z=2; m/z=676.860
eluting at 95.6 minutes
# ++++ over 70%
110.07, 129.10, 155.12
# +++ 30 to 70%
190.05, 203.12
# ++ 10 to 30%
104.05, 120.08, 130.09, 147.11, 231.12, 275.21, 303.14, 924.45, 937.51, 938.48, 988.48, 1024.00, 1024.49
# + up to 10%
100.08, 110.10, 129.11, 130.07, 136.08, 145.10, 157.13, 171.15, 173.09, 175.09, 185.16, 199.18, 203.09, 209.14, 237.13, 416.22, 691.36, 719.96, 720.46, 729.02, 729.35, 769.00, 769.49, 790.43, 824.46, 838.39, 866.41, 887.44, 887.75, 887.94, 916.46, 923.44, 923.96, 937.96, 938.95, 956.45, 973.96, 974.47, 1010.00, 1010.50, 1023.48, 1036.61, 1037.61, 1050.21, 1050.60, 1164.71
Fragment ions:
104.05 → Imm-M
120.08 → Imm-F
129.10 → y1-H2O
130.09 → y1-NH3
147.11 → y1
190.05 → b1
303.14 → b2
416.22 → b3
691.36 → y6
790.43 → y7
Rank 1: (ac)-M(ox)LLFVEQVTSK 99%
Calculated mass: 1351.7057 Da | Measured neutral mass: 1351.705 Da | Stretches of unproven order: E6-S10

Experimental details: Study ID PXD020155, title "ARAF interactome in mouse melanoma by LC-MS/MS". The sample originates from Mus musculus. The sample: strain: NRAS-mutated mouse melanoma cells; material: cultured melanoma cells; medium: HAM F-12 with 10% fetal bovine serum; extract: anti-ARAF immunoprecipitation, on-bead tryptic digest. Enzymatic digestion was performed using trypsin. Mass spectrometer Q Exactive HF-X, fragmentation HCD.